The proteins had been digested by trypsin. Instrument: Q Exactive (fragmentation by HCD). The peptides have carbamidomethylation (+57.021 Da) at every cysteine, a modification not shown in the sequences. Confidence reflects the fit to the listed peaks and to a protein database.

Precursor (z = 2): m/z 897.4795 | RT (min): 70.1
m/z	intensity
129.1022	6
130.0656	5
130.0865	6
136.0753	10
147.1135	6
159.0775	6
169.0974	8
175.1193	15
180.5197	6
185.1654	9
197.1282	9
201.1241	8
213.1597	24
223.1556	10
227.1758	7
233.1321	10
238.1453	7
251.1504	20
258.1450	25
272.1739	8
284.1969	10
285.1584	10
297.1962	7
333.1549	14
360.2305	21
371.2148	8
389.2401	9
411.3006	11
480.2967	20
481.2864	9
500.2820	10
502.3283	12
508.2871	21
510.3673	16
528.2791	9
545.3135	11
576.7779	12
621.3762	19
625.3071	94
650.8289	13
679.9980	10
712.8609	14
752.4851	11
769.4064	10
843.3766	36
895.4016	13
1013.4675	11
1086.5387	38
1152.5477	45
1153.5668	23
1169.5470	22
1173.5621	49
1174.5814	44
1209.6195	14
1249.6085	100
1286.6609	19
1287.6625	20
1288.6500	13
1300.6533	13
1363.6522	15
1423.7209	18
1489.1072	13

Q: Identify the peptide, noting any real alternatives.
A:
- SAVLHLSPYVNYQFR (confidence 0.99)

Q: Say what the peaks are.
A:
136.0753: imm Y
159.0775: b2+
175.1193: y1+
258.1450: b3+
284.1969: internal AVL
480.2967: a5+
508.2871: b5+
621.3762: b6+
1086.5387: y8+
1173.5621: y9+
1286.6609: y10+
1287.6625: y10+ isotope
1423.7209: y11+

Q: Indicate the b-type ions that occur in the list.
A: b2, b3, b5 and b6.

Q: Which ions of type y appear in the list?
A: y1, y8, y9, y10 and y11.

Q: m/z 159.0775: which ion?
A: What appears at m/z 159.0775 is b2+, namely the first 2 residues (SA), charge 1+.

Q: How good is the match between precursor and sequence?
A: From the calculated m/z, 897.4703, an error of +10.2 ppm follows.